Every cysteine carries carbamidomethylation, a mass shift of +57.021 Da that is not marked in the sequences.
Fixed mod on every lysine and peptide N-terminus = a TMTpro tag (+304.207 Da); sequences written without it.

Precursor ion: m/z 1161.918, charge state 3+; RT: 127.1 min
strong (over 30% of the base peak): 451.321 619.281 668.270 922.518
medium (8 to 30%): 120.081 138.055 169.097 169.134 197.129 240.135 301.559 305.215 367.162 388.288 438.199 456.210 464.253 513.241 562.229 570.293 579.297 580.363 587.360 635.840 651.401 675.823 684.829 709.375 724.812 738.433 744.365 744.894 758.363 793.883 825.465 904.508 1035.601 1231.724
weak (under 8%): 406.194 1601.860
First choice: RGS[+79.9663]GS[+79.9663]VDETLFALPAASEPVIPSSAEK [confident]
Modifications: phosphorylation on S3 and phosphorylation on S5
Formula: C134[13C]14H243N33[15N]4O54P2
Calculated monoisotopic mass: 3482.7232 Da
Explained intensity: 68%
Order not shown by the fragments: R1-D7, E8-E18, P19-V20
Ions assigned:
* 922.518 = y6
* 451.321 = y1
* 668.270 = b9-18^2
* 197.129 = int. PV
* 240.135 = int. PAA
* 169.097 = int. PA
* 1231.724 = y9
* 513.241 = b7-98^2
* 793.883 = b12-98^2
* 580.363 = y2
* 169.134 = int. PV-28
* 587.360 = b3-98
* 738.433 = y4
* 758.363 = b11-98^2
* 456.210 = int. PAASE
* 305.215 = cleaved tag
* 684.829 = b10-98^2
* 1035.601 = y7
* 651.401 = y3
* 120.081 = imm(F)
* 562.229 = b7^2
* 724.812 = b10-18^2
* 825.465 = y5
* 904.508 = y6-18
* 406.194 = b5-98^2

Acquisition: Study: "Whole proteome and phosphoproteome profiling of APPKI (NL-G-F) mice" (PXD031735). The sample was taken from Mus musculus. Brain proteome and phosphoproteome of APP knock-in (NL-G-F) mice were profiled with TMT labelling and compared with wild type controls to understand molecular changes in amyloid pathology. Sample details: material: brain. Enzyme used for proteolysis: trypsin. For these measurements the instrument was Q Exactive HF and fragmentation was done by HCD.